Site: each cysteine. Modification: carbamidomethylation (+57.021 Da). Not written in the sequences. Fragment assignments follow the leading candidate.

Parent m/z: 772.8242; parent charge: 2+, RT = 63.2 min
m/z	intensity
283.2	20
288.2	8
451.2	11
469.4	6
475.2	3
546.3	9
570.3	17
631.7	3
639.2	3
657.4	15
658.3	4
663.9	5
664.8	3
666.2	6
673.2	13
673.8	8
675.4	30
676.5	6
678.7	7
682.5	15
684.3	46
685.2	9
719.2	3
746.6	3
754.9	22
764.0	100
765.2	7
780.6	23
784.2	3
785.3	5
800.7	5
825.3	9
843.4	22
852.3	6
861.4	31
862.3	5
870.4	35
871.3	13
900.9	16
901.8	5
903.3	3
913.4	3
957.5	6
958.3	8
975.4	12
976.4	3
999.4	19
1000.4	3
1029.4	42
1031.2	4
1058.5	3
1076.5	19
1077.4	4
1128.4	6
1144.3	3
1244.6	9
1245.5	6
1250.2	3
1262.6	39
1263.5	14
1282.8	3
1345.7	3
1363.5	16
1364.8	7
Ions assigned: 283.2 (y2), 288.2 (b3), 451.2 (y4-H2O), 546.3 (b5), 570.3 (y5), 657.4 (b6-H2O), 658.3 (b6-H2O+i), 666.2 (y6-H2O), 675.4 (b6), 676.5 (b6+i), 684.3 (y6), 685.2 (y6+i), 764.0 (precursor-H2O^2), 843.4 (b7-H2O), 852.3 (y7-H2O), 861.4 (b7), 862.3 (b7+i), 870.4 (y7), 871.3 (y7+i), 957.5 (b8-H2O), 958.3 (b8-NH3), 975.4 (b8), 976.4 (b8+i), 999.4 (y8), 1000.4 (y8+i), 1058.5 (b9-H2O), 1076.5 (b9), 1077.4 (b9+i), 1128.4 (y9), 1244.6 (b11-H2O), 1262.6 (b11), 1263.5 (b11+i), 1345.7 (b12-H2O), 1363.5 (b12)
Match: TVSEEEWNTGETY
Match probability: 99%
Mods: none
Calculated monoisotopic mass: 1543.6314 Da
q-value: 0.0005
From protein: Immunoglobulin heavy constant mu (IGHM, P01871)
Organism: Homo sapiens
Residues whose order the peaks leave open: T1-S3, G10-E11

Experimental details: The biological material was derived from Homo sapiens. Conditions of this sample: method: Orbitrap Fusion Lumos, chymotrypsin digest, CID. Protease for the digest: chymotrypsin. Frag. method: CID. Low-resolution MS/MS; allow 0.5 m/z on fragment masses.